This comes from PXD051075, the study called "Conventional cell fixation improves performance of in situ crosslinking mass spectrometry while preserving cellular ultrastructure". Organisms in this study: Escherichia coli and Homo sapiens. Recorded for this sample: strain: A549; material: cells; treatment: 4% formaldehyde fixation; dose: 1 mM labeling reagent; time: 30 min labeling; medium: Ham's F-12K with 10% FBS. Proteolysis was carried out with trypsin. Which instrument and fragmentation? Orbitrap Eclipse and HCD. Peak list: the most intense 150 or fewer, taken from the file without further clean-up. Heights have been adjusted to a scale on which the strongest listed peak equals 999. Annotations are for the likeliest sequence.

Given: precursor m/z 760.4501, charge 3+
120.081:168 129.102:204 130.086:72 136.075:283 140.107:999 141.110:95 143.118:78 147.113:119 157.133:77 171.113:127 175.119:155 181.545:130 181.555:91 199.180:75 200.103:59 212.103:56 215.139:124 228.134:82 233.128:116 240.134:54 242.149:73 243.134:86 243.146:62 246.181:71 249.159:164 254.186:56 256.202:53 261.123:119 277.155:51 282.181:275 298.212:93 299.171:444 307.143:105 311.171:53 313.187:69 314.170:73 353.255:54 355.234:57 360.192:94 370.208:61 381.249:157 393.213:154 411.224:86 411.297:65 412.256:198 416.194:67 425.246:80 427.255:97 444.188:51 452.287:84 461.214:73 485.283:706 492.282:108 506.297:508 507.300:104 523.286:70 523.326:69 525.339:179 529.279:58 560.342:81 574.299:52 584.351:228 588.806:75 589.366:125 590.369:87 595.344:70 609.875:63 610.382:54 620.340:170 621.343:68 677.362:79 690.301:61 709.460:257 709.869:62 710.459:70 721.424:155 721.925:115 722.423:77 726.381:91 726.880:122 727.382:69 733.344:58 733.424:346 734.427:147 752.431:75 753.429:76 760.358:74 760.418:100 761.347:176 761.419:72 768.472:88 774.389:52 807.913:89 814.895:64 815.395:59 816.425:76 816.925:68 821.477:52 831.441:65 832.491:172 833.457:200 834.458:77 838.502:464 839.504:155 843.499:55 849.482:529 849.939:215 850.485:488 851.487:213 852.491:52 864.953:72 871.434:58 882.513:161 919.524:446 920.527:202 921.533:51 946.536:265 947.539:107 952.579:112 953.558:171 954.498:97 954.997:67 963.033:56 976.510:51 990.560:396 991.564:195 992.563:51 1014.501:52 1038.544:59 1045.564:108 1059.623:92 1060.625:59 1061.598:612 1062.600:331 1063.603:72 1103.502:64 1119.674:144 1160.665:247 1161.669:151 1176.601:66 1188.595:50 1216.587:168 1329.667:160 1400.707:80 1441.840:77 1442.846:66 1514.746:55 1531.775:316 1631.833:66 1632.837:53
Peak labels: 147.11: y1 +K | 246.18: y2 +V | 506.30: y4 +PY | 620.34: y5 +N | 733.42: y6 +L | 832.49: y7 +V | 919.52: y8 +S | 990.56: y9 +A | 1061.60: y10 +A | 1160.67: y11 +V | 1441.84: y13 +PK[+56.0262] | 721.42: y13^2 | 171.11: b2 +VA | 299.17: b3 +Q | 412.26: b4 +I | 525.34: b5 +L | 709.46: b6 +K[+56.0262] | 355.23: b6^2 | 838.50: b7 +E | 1119.67: b9 +PK[+56.0262] | 560.34: b9^2 | 609.88: b10^2 +V | 129.10: y1-18 | 130.09: y1-17 | 821.48: b7-17 | 143.12: a2 | 242.15: int. VAA | 313.19: int. AQI | 360.19: int. PYV | 381.25: int. PK[+56.0262]V | 393.21: int. K[+56.0262]EP-18 | 411.22: int. K[+56.0262]EP | 411.30: int. ILK[+56.0262] | 427.26: int. LK[+56.0262]E | 452.29: int. PK[+56.0262]VA | 523.33: int. PK[+56.0262]VAA | 595.34: int. K[+56.0262]EPK[+56.0262] | 136.08: imm(Y) | 507.30: y4 isotope | 610.38: b10^2 isotope | 621.34: y5 isotope | 710.46: b6 isotope | 721.93: y13^2 isotope | 722.42: y13^2 2nd isotope | 734.43: y6 isotope | 839.50: b7 isotope | 920.53: y8 isotope | 921.53: y8 2nd isotope | 991.56: y9 isotope | 992.56: y9 2nd isotope | 1062.60: y10 isotope | 1063.60: y10 2nd isotope | 1161.67: y11 isotope | 1442.85: y13 isotope
Top hit: VAQILK[+56.0262]EPK[+56.0262]VAASVLNPYVK (90%)
PTMs: propionylation on K6 and propionylation on K9
Molecular formula: C107H179N25O29
Calculated mass: 2278.3301 Da
Mass error: -0.7 ppm
Matched intensity: 44%
Cleavages seen: 16 of 19
Species: Homo sapiens
Order taken from the database: V1-A2, P8-K9, P17-Y18